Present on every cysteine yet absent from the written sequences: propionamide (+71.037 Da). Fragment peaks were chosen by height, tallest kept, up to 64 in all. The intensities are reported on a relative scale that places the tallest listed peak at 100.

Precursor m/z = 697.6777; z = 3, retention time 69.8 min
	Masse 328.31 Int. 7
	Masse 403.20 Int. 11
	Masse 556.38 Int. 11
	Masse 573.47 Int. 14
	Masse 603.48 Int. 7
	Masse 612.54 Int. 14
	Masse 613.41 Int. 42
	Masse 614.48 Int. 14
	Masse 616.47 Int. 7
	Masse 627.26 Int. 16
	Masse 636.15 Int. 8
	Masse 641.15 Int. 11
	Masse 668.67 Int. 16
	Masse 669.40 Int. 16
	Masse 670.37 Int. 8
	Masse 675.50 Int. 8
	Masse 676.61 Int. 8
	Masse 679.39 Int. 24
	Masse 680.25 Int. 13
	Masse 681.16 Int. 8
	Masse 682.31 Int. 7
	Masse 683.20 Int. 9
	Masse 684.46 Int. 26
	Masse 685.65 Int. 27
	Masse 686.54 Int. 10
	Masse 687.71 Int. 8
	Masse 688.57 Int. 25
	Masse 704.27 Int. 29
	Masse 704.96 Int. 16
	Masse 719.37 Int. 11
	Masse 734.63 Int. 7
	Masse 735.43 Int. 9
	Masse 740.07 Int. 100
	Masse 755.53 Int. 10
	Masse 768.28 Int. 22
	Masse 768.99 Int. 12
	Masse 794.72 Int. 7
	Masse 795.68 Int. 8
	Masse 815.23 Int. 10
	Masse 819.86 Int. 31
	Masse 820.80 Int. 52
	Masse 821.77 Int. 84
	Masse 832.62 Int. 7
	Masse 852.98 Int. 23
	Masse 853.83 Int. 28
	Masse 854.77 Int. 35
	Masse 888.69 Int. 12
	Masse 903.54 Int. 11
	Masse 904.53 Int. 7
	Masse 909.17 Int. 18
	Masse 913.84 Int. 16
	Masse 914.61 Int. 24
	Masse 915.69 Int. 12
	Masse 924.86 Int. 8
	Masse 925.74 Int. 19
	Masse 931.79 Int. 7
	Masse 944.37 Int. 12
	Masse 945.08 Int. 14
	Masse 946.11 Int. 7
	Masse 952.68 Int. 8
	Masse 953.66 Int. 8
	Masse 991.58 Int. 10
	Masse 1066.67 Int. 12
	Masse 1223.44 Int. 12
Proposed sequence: DGYGNNGM[Oxidation]LVDALAAGPLAAGK (0.90)
Modified residues: oxidation on M8
Theoretical neutral mass: 2090.0103 Da
Share of listed intensity explained: 31%
Bonds covered: 7 of 21
Protein match: Cell wall binding protein cwp2 (cwp2, Q183M5)
Residues: 553-574
Neutral mass: 2090.011 Da
Stretches of unproven order: D1-A12, P17-A19, G21-K22
Marked peaks:
  740.07 b15++
  613.41 y7+
  704.27 b14++
  684.46 y8+
  768.28 b16++
  909.17 b19++
  668.67 b13++
  612.54 b12++
  614.48 y7+ isotope
  1223.44 b12+
  944.37 b20++
  556.38 y6+
  755.53 y9+
  328.31 y4-H2O+
  603.48 b12-H2O++

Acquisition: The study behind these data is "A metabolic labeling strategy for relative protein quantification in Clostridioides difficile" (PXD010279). Origin (species): Clostridioides difficile 630. The sample: strain: 630Δerm; material: cells; extract: cytosolic protein fraction; medium: brain heart infusion (BHI) complex medium; time: late exponential phase; internal standard: 15N-labelled cells grown on 15N-CDCM. Protein cleavage by trypsin. Spectra were acquired by CID fragmentation; the instrument was LTQ Orbitrap Velos. Low-resolution MS/MS; allow 0.5 m/z on fragment masses.